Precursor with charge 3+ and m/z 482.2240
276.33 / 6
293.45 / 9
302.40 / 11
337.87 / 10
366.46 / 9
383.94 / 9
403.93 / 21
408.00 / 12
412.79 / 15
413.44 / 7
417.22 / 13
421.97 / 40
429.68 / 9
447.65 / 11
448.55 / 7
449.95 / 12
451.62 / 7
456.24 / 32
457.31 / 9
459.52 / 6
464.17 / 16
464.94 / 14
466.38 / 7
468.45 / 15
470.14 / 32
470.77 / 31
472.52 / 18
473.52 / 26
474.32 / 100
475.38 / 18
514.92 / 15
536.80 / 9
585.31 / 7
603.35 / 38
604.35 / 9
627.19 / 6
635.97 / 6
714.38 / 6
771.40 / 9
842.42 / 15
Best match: GIHTMSSGAEGNQR, probability 99%
Mods: none; Theoretical neutral mass: 1443.6525 Da; Matched intensity: 54%; Cleavages seen: 6 of 13; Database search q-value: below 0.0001
Annotation:
417.22	y3
474.32	y4
603.35	y5
302.40	y5++
337.87	y6++
366.46	y7++
714.38	b7
771.40	b8
842.42	b9
421.97	b9++
514.92	b11++
635.97	b13++
456.24	y4-H2O
585.31	y5-H2O
412.79	b9-H2O++
475.38	y4 iso1
604.35	y5 iso1

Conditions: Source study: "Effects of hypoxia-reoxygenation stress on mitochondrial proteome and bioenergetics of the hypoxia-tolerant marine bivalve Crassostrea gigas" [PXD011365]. Species of origin: Magallana gigas. Recorded for this sample: material: gill mitochondria; extract: phosphoprotein-enriched mitochondrial proteins. For digestion, trypsin was used. MS2 resolution: low (0.5 m/z tolerance).